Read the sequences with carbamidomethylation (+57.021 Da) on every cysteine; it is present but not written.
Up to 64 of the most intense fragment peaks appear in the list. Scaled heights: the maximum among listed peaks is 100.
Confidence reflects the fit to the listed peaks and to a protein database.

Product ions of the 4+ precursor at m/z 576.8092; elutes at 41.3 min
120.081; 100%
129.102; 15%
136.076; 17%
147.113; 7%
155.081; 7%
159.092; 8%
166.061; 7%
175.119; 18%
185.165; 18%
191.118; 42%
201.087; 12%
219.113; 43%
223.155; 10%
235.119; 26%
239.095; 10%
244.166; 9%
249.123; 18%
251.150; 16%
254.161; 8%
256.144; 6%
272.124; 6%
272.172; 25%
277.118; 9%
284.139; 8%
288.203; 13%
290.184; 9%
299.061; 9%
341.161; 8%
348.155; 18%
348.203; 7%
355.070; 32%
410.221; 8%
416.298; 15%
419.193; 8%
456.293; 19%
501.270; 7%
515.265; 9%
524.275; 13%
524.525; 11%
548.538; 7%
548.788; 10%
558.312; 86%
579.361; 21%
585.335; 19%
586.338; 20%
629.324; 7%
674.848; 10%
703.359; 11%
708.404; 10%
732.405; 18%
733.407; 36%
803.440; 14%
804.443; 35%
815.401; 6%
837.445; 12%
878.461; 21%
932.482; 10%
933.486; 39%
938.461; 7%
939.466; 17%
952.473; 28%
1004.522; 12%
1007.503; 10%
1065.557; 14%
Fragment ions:
| m/z | ion |
|---|---|
| 175.119 | y1 +R |
| 288.203 | y2 +I |
| 416.298 | y3 +K |
| 579.361 | y4 +Y |
| 290.184 | y4++ |
| 708.404 | y5 +E |
| 837.445 | y6 +E |
| 952.473 | y7 +D |
| 1065.557 | y8 +I |
| 674.848 | y10++ +PW |
| 703.359 | y11++ +G |
| 815.401 | y13++ +SH |
| 548.538 | y18++++ |
| 348.203 | b3 +IPH |
| 410.221 | y6-H2O++ |
| 524.275 | y8-H2O++ |
| 136.076 | Y immonium |
| 159.092 | W immonium |
| 548.788 | y18++++ 13C |
Top candidate: IPHLTISHGPWIDEEYKIR
Confidence: 99%
Modified residues: none
Chemical formula: C107H162N28O29
Monoisotopic mass: 2303.2063 Da
Precursor error: +0.6 ppm
Explained intensity: 21%
Bond coverage: 13 of 18
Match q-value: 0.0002
Protein's organism: Homo sapiens
Observed mass: 2303.208 Da
Order taken from the database: P2-H3, L4-I6, S7-H8, P10-W11

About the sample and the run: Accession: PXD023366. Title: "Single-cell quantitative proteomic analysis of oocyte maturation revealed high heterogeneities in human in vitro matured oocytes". The sample was obtained from Homo sapiens. Experimental condition: material: oocyte (single cell); time: metaphase II; treatment: in vivo maturation. The protease used was trypsin. How were the spectra acquired? On Q Exactive HF, using HCD.